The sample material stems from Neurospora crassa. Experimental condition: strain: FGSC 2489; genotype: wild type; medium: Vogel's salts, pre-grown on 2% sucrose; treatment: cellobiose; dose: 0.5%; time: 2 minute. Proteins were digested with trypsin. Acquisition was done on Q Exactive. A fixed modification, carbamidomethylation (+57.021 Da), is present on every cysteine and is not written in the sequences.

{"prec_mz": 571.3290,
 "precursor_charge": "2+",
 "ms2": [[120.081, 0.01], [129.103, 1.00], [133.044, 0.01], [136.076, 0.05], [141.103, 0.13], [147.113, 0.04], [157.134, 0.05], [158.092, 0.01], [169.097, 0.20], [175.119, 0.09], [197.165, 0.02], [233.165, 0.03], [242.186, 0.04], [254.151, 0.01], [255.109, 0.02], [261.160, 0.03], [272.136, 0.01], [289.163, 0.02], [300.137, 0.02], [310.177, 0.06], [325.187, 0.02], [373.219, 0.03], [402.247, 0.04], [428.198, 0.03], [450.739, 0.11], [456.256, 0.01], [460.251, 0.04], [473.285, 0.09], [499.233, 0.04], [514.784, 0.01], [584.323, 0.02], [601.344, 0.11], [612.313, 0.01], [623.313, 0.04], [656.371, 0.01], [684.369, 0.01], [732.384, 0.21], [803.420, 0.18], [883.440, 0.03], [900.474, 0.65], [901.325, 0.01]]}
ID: LKPAMQAINR (0.99)
Monoisotopic mass: 1140.6437 Da; Precursor error: -0.3 ppm; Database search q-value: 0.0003; Protein's organism: Neurospora crassa; Precursor neutral mass: 1140.643 Da; Residues whose order the peaks leave open: none
Marked peaks: 900.474 y8 | 732.384 y6 | 169.097 internal-PA | 803.420 y7 | 141.103 internal-PA-28 | 450.739 y8^2 | 601.344 y5 | 473.285 y4 | 175.119 y1 | 242.186 b2 | 402.247 y3 | 499.233 internal-PAMQA | 883.440 y8-17 | 428.198 internal-PAMQ | 300.137 internal-PAM | 289.163 y2 | 584.323 y5-17 | 456.256 y4-17 | 158.092 y1-17 | 272.136 y2-17 | 514.784 y9^2